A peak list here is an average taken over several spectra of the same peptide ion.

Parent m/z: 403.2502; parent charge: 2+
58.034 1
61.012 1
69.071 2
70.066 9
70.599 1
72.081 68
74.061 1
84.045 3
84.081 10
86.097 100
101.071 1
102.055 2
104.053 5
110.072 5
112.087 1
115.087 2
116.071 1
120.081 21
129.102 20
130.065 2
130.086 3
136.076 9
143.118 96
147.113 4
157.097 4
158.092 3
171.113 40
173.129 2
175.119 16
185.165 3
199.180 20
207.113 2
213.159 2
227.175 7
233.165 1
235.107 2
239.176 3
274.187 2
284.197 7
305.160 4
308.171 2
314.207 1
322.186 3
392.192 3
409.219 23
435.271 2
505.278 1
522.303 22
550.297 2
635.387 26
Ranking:
1) AVLLSFR, fairly high
Modifications: none | Elemental formula: C38H64N10O9 | Calculated mass: 804.4858 Da | Matched intensity: 83% | Bond coverage: 5 of 6
Interpreted peaks: 72.081 (Imm-V) | 86.097 (Imm-L/I) | 112.087 (Imm-R-NH3) | 120.081 (Imm-F) | 143.118 (a2) | 158.092 (y1-NH3) | 171.113 (b2) | 175.119 (y1) | 185.165 (internal VL-CO) | 199.180 (internal LL-CO) | 207.113 (internal SF-CO) | 213.159 (internal VL) | 227.175 (internal LL) | 235.107 (internal SF) | 284.197 (b3) | 305.160 (y2-NH3) | 314.207 (internal LLS) | 322.186 (y2) | 392.192 (y3-NH3) | 409.219 (y3) | 505.278 (y4-NH3) | 522.303 (y4) | 635.387 (y5)

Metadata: This one is from Escherichia coli. The peptide ions were fragmented by HCD.